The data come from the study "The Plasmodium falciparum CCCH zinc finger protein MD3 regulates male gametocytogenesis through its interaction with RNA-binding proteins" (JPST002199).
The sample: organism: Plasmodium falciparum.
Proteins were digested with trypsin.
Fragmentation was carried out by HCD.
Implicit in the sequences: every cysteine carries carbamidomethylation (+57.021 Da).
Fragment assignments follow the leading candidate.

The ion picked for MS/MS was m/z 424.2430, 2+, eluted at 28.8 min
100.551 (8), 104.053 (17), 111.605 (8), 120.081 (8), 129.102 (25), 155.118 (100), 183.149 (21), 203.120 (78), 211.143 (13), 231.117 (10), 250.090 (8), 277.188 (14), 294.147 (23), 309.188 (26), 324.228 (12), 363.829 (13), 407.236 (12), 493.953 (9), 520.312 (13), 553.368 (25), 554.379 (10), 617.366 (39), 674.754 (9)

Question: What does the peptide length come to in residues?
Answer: Residue count: 7.

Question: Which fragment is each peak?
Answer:
294.147 y2 +M[Oxidation]K
407.236 y3 +L
520.312 y4 +L
617.366 y5 +P
309.188 y5^2
231.117 b2 +VM
129.102 y1-H2O
553.368 y5-CH4SO
277.188 y5-CH4SO^2
203.120 a2
183.149 int. PL-CO
211.143 int. PL
324.228 int. PLL
104.053 imm(M)

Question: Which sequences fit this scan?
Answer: VMPLLM[Oxidation]K
Probability correct: 0.98

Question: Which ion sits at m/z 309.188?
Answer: mz=309.188; ion=y5^2; description=the last 5 residues (PLLMK), charge 2+

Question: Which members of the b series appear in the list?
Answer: b2.

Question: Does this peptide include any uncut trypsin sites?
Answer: The peptide contains none.

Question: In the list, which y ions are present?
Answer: y2, y3, y4 and y5.